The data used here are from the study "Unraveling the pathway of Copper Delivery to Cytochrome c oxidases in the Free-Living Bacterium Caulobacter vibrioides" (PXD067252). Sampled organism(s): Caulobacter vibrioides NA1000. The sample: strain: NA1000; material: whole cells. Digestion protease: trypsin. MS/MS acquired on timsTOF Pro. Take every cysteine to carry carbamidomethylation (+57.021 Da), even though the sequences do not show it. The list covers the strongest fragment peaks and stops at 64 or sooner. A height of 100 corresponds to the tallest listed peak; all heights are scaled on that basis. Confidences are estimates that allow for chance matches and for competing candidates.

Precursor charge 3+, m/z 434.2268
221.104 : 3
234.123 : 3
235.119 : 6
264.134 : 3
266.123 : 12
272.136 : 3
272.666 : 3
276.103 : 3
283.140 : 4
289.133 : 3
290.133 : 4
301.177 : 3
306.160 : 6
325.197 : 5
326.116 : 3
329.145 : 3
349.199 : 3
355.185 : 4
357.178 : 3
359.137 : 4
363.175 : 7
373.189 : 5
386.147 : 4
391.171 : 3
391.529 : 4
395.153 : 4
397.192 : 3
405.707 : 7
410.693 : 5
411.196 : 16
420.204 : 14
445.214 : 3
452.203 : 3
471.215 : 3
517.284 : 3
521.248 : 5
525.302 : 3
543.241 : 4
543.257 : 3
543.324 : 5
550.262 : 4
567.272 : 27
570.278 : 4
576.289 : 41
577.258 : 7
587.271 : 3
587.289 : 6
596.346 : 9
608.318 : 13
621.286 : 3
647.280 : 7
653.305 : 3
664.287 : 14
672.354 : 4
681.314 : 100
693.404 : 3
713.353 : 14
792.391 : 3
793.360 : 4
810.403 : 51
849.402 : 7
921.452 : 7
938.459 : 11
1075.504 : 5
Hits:
#1 KPHQPHWQSR, 0.99
Error: +0.1 ppm; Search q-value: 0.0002; Source protein: Biofilm formation and stress response factor BsmA (CCNA_03153, A0A0H3CAW2); Protein's organism: Caulobacter vibrioides; Precursor neutral mass: 1299.659 Da; Residues whose order the peaks leave open: W7-R10
Interpreted peaks: 357.178 = y5^2, 363.175 = PHQ internal, 373.189 = y3-NH3, 391.529 = y9^3, 397.192 = y6-NH3^2, 405.707 = y6^2, 452.203 = HWQ internal, 576.289 = y4, 713.353 = y5, 792.391 = y6-H2O, 810.403 = y6, 938.459 = y7, 1075.504 = y8